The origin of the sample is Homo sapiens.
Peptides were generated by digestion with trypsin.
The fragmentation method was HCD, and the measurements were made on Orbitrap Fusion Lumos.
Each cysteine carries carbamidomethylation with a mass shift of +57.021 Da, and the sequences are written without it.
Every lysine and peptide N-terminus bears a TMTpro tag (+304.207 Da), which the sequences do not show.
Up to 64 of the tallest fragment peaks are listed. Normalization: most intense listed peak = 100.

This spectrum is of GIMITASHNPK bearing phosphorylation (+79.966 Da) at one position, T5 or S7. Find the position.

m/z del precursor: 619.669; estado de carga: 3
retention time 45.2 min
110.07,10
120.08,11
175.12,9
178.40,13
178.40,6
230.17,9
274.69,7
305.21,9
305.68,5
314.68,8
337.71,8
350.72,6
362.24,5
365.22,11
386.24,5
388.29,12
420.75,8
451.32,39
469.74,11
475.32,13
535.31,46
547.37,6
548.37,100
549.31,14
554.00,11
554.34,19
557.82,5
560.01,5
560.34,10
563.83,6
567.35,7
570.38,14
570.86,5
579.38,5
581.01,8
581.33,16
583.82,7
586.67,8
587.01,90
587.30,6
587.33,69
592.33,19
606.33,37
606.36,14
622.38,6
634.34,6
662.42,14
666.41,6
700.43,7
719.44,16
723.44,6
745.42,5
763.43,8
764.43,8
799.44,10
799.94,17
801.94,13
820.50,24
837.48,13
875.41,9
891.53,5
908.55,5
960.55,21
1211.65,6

Modified at S7: GIMITAS(ph)HNPK. S7 fits b5 at 820.50 and b6 at 891.53; the alternative, T5, fails to.

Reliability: high, 99%
Annotated peaks:
y2	548.37
p-H3PO4³⁺	587.01
y1	451.32
b9-H3PO4²⁺	606.33
b5	820.50
b7-H3PO4	960.55
b4	719.44
y3	662.42
b8-H3PO4²⁺	549.31
b3	606.36
b2	475.32
imm(H)	110.07
intact tag	305.21
y2²⁺	274.69
b9-H3PO4	1211.65
b6	891.53
b1	362.24